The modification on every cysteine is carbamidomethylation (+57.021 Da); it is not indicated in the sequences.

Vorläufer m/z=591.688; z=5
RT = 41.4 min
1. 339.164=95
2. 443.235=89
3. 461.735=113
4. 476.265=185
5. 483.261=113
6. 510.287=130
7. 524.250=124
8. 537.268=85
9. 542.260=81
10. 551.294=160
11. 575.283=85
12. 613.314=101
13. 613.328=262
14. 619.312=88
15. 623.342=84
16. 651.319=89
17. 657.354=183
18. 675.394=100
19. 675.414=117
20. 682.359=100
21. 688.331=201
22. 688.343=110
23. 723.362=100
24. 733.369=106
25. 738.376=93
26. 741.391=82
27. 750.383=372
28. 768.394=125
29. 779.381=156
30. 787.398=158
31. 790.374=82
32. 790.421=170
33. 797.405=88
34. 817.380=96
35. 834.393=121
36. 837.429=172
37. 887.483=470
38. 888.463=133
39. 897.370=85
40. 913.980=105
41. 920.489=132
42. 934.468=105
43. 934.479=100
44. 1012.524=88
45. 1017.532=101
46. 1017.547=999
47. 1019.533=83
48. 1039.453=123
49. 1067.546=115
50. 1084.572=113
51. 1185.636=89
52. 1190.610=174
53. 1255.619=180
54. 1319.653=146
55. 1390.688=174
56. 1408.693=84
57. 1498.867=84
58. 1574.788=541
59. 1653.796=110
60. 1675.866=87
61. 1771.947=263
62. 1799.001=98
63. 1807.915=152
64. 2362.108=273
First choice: EGKPEFVFYEGPPSANGMPGIHHVMAR (strong)
Mods: none
Formula: C133H196N36O37S2
Calculated mass: 2953.4004 Da
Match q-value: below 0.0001
Protein: Isoleucine--tRNA ligase (ileS, A0A3M7TE46)
Location: 37-63
Organism: Chryseobacterium nematophagum
Measured neutral mass: 2953.404 Da
Stretches of unproven order: E1-F6, Y9-S14, N16-M18, G20-I21, V24-R27
Peak annotations: [(339.164, "internal-GPPS"), (476.265, "y4"), (524.250, "internal-PPSANG"), (613.328, "y5"), (688.331, "b6"), (750.383, "y6"), (779.381, "y15-NH3++"), (787.398, "b7"), (920.489, "y8"), (934.468, "b8"), (1017.547, "y9"), (1319.653, "y12"), (1390.688, "y13")]

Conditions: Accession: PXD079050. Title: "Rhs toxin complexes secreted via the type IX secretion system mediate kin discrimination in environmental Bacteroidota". Sample species: Chryseobacterium nematophagum. Recorded for this sample: material: culture supernatant (secreted proteins); time: overnight culture; extract: TCA precipitation. Peptides were produced with trypsin as the protease. Instrument for these spectra: timsTOF HT.